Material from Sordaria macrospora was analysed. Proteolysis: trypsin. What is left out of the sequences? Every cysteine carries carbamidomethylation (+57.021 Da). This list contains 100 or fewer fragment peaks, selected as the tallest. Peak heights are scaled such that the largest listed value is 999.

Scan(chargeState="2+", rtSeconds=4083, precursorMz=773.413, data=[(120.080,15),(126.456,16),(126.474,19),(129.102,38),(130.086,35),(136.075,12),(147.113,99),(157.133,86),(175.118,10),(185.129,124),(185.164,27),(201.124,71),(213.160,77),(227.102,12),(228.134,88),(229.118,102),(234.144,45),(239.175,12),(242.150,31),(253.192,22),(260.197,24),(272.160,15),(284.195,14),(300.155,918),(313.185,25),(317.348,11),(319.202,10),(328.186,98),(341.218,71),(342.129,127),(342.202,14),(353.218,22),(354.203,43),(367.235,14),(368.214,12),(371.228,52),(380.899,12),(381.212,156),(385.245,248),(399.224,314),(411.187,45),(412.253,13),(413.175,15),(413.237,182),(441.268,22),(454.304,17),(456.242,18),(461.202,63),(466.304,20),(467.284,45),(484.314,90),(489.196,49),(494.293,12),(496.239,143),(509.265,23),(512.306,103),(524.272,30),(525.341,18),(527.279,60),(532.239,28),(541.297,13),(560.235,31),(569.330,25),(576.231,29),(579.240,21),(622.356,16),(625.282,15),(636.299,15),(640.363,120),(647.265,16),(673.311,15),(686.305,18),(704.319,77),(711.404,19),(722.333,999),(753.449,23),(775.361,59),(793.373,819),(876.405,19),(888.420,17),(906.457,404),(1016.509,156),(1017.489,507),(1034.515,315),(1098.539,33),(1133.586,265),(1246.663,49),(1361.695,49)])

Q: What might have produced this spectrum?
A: IADLVQIAPEDFSK (prob. 99%)

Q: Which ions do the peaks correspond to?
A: {"y_1": 147.113, "y_2": 234.144, "y_3": 381.212, "y_4": 496.239, "y_5": 625.282, "y_6": 722.333, "y_7": 793.373, "y_8": 906.457, "y_9": 1034.515, "y_10": 1133.586, "y_11": 1246.663, "y_12": 1361.695, "b_2": 185.129, "b_3": 300.155, "b_4": 413.237, "b_5": 512.306, "b_6": 640.363, "b_7": 753.449, "y_1-H2O": 129.102, "y_1-NH3": 130.086, "y_6-H2O": 704.319, "y_7-H2O": 775.361, "y_9-H2O": 1016.509, "y_9-NH3": 1017.489, "b_5-H2O": 494.293, "b_6-H2O": 622.356, "a_2": 157.133, "a_3": 272.160, "a_4": 385.245, "a_5": 484.314, "int. LV-CO": 185.164, "int. DL-CO": 201.124, "int. LV": 213.160, "int. PE": 227.102, "int. VQ": 228.134, "int. DL": 229.118, "int. QI": 242.150, "int. QIA": 313.185, "int. DLV": 328.186, "int. LVQ": 341.218, "int. PED": 342.129, "int. ADLV": 399.224, "int. VQIA": 412.253, "int. LVQI": 454.304, "int. DLVQ": 456.242, "int. PEDF": 489.196, "int. PEDFS": 576.231, "immonium F": 120.080}

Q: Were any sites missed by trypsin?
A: No, none.

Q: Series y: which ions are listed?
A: y1, y2, y3, y4, y5, y6, y7, y8, y9, y10, y11 and y12.

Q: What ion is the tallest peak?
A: m/z: 722.333 | Ion: y_6 | Description: the last 6 residues (PEDFSK), charge 1+

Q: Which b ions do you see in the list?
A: b2, b3, b4, b5, b6 and b7.